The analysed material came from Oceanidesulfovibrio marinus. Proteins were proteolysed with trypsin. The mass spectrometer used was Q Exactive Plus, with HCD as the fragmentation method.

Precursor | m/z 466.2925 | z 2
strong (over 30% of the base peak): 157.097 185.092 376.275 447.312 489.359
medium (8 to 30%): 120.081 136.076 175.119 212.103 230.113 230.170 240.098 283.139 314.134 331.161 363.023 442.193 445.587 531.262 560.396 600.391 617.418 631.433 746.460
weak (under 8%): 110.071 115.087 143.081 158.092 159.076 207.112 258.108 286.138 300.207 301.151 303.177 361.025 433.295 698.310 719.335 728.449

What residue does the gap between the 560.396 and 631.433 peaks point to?
Here the gap is 71.037, a match for alanine (A) with its residue mass of 71.037.

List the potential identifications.
AASAALAK(tmt) [confident]

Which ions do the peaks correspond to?
| m/z | ion |
|---|---|
| 376.28 | y1 |
| 447.31 | y2 |
| 560.40 | y3 |
| 631.43 | y4 |
| 143.08 | b2 |
| 230.11 | b3 |
| 301.15 | b4 |
| 212.10 | b3-H2O |
| 283.14 | b4-H2O |
| 115.09 | a2 |
| 230.17 | intact tag |

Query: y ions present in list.
y1, y2, y3 and y4.

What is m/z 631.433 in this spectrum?
m/z 631.433: y4, the last 4 residues (ALAK), charge 1+.

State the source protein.
Vitamin B12-dependent ribonucleotide reductase (E8L03_14410, A0ABX6NL09), residues 396 to 403.

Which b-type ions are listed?
b2, b3 and b4.